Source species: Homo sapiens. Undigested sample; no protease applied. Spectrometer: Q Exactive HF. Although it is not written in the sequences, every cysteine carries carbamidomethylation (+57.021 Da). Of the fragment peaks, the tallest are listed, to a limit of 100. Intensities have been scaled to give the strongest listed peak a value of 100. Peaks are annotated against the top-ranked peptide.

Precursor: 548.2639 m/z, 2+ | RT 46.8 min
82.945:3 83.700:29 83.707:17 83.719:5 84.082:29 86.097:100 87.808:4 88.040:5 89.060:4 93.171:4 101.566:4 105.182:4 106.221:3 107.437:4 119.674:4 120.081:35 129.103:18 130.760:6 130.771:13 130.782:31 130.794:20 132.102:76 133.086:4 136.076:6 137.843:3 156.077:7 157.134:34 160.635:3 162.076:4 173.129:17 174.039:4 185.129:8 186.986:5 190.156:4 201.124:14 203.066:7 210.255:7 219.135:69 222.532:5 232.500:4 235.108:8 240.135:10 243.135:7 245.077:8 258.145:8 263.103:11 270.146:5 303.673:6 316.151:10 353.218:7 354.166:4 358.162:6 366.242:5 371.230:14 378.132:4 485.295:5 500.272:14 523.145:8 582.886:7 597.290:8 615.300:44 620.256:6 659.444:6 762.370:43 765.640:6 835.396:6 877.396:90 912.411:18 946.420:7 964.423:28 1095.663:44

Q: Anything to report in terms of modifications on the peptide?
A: No, nothing to report.

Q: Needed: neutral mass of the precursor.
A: Neutral mass = 2 × (m/z − 1.00728) = 1094.513 Da.

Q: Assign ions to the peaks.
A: y1+ +L (132.102), y2+ +S (219.135), b2+ +KE (258.145), b3+ +I (371.230), b4+ +E (500.272), b5+ +D (615.300), b6+ +F (762.370), b7+ +D (877.396), b8+ +S (964.423), y2-H2O+ (201.124), y3-H2O+ (316.151), b2-H2O+ (240.135), b3-H2O+ (353.218), b5-H2O+ (597.290), b8-H2O+ (946.420), internal DS (203.066), internal DF-CO (235.108), internal EI (243.135), internal ED (245.077), internal DF (263.103), internal IED (358.162), internal DFD (378.132), imm. K-NH3 (84.082), imm. L/I (86.097), imm. D (88.040), imm. F (120.081)

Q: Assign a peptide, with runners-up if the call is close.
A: KEIEDFDSL
Confidence: 0.99
Other contenders: nothing close

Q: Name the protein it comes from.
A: Ran GTPase-activating protein 1 (RANGAP1, P46060), residues 43 to 51.

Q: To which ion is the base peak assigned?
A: m/z 86.097 = imm. L/I; the immonium ion of leucine or isoleucine.

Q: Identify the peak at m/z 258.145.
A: Peak at m/z 258.145, assigned b2+: the first 2 residues (KE), charge 1+.

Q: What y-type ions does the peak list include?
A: y1 and y2.